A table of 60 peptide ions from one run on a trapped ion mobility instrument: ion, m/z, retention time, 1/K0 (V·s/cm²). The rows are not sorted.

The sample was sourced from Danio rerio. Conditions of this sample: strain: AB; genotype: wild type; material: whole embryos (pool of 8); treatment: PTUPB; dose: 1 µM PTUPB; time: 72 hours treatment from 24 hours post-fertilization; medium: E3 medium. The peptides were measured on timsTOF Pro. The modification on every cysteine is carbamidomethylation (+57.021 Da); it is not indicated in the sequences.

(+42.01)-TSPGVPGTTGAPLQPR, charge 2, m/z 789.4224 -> 1/K0 0.994, RT 38.5 min
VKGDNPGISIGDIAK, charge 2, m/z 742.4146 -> 1/K0 0.991, RT 67.5 min
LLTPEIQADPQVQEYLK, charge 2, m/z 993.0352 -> 1/K0 1.166, RT 63.5 min
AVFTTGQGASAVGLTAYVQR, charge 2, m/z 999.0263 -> 1/K0 1.151, RT 61.1 min
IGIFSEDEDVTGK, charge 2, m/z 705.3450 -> 1/K0 0.943, RT 58.7 min
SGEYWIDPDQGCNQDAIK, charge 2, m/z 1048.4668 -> 1/K0 1.118, RT 55.2 min
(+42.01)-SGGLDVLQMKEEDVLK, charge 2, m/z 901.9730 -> 1/K0 1.187, RT 63.9 min
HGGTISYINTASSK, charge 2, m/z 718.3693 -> 1/K0 0.950, RT 25.7 min
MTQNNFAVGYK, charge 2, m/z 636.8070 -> 1/K0 0.883, RT 49.8 min
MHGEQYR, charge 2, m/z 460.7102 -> 1/K0 0.773, RT 14.9 min
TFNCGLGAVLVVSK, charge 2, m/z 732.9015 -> 1/K0 0.984, RT 67.0 min
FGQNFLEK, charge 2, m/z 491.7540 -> 1/K0 0.811, RT 57.8 min
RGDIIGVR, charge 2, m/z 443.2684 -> 1/K0 0.779, RT 24.6 min
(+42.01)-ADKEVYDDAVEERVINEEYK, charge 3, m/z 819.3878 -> 1/K0 0.999, RT 62.6 min
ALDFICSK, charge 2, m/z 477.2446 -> 1/K0 0.775, RT 36.2 min
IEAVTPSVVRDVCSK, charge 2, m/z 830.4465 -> 1/K0 1.064, RT 63.5 min
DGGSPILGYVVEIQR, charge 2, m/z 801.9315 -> 1/K0 0.996, RT 66.3 min
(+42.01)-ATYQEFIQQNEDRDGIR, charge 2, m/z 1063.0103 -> 1/K0 1.227, RT 57.4 min
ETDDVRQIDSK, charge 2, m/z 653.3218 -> 1/K0 0.907, RT 20.5 min
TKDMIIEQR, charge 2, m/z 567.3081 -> 1/K0 0.886, RT 24.2 min
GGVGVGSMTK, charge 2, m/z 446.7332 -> 1/K0 0.750, RT 23.7 min
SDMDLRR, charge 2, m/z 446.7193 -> 1/K0 0.757, RT 19.9 min
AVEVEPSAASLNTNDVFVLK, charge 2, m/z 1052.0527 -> 1/K0 1.180, RT 65.1 min
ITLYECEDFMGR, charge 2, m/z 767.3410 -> 1/K0 0.997, RT 60.0 min
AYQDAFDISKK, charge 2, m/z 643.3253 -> 1/K0 0.928, RT 61.9 min
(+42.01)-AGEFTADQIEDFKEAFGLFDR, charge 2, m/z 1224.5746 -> 1/K0 1.326, RT 67.9 min
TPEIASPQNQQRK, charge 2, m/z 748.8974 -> 1/K0 0.979, RT 21.1 min
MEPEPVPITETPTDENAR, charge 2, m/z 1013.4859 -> 1/K0 1.108, RT 50.8 min
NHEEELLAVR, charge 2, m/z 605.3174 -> 1/K0 0.939, RT 30.0 min
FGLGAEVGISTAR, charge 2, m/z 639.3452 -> 1/K0 0.919, RT 61.5 min
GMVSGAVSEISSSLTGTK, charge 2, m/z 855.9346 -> 1/K0 1.057, RT 66.3 min
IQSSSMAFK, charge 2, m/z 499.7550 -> 1/K0 0.795, RT 26.6 min
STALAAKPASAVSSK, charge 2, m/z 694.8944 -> 1/K0 0.968, RT 22.9 min
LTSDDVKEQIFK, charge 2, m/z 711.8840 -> 1/K0 0.995, RT 64.4 min
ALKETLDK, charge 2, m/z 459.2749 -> 1/K0 0.773, RT 20.4 min
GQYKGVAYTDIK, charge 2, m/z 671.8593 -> 1/K0 0.937, RT 27.2 min
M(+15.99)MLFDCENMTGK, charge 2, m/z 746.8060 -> 1/K0 0.972, RT 56.8 min
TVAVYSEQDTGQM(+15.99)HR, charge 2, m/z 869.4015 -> 1/K0 1.066, RT 22.7 min
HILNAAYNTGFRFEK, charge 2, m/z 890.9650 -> 1/K0 1.120, RT 68.4 min
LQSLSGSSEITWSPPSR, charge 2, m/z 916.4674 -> 1/K0 1.072, RT 56.6 min
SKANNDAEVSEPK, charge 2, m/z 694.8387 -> 1/K0 0.904, RT 17.8 min
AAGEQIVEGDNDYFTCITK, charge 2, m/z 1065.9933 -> 1/K0 1.173, RT 56.3 min
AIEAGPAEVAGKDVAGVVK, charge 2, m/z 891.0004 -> 1/K0 1.161, RT 64.4 min
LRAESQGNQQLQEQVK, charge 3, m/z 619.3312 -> 1/K0 0.798, RT 23.2 min
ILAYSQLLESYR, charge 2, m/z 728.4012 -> 1/K0 0.985, RT 67.4 min
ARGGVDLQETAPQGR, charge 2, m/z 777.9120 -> 1/K0 0.994, RT 24.1 min
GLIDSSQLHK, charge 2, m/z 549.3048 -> 1/K0 0.865, RT 27.5 min
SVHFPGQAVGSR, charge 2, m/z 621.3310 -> 1/K0 0.882, RT 27.7 min
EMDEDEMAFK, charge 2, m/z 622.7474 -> 1/K0 0.870, RT 49.9 min
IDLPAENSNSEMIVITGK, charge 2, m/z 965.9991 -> 1/K0 1.106, RT 59.8 min
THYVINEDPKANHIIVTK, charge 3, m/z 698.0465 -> 1/K0 0.907, RT 68.4 min
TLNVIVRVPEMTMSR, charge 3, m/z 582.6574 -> 1/K0 0.793, RT 68.0 min
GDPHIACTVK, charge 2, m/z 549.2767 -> 1/K0 0.838, RT 21.6 min
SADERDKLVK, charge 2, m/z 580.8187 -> 1/K0 0.888, RT 18.3 min
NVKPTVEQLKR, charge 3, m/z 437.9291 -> 1/K0 0.752, RT 22.4 min
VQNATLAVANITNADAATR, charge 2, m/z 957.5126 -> 1/K0 1.138, RT 55.2 min
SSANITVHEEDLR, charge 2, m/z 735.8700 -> 1/K0 1.002, RT 27.0 min
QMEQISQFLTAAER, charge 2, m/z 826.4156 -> 1/K0 1.030, RT 66.5 min
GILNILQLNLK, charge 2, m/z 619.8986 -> 1/K0 0.935, RT 68.4 min
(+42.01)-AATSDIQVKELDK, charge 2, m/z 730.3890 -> 1/K0 0.991, RT 47.9 min